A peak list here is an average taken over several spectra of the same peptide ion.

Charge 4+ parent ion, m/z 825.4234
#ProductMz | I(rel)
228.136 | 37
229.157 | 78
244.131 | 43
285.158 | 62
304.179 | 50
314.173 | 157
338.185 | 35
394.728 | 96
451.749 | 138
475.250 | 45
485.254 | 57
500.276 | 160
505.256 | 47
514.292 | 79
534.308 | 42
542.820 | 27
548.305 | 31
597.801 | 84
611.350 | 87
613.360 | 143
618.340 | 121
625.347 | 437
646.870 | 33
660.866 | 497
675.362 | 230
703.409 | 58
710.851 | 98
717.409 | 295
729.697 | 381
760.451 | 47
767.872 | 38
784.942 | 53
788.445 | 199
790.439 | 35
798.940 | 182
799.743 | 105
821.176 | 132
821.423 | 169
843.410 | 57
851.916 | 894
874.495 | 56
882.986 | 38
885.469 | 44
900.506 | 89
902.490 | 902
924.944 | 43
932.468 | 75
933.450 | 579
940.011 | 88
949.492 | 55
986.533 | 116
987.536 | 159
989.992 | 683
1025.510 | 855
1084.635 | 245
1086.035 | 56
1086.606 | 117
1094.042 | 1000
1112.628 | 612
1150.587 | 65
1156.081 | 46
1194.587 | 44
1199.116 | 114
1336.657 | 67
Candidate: RGGSFIGLNPIHALYPANPESASPYSPSSRR - firm, 99%
Molecular formula: C146H224N44O44 | Intensity explained: 87% | Order not shown by the fragments: R1-F5, P16-A17, P19-E20, S21-S23, P24-R31
Identified fragments: 1094.042 is y20++; 902.490 is b9; 851.916 is y16++; 1025.510 is y19++; 989.992 is y18++; 1112.628 is b11; 933.450 is y17++; 660.866 is b13++; 625.347 is b12++; 729.697 is y20+++; 717.409 is b14++; 1084.635 is a11; 675.362 is b7; 788.445 is b8; 798.940 is b15++; 821.423 is precursor-NH3++++ isotope; 500.276 is b10++; 451.749 is b9++; 821.176 is precursor-NH3++++; 618.340 is b6; 1199.116 is y22++; 799.743 is y22+++; 710.851 is y13++; 394.728 is b8++; 940.011 is b18++; 597.801 is y11++; 932.468 is y8-NH3; 1150.587 is y21++; 285.158 is GLN internal; 485.254 is HALY internal; 843.410 is y16-NH3++; 874.495 is a9; 949.492 is y8; 760.451 is a8; 505.256 is b5; 475.250 is y8++; 885.469 is b9-NH3; 1194.587 is y11; 924.944 is y17-NH3++; 882.986 is b17++; 767.872 is y14++; 228.136 is LN internal; 338.185 is b7++; 548.305 is b11-NH3++

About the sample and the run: The sample comes from Escherichia coli. The technique used to fragment the peptides was HCD.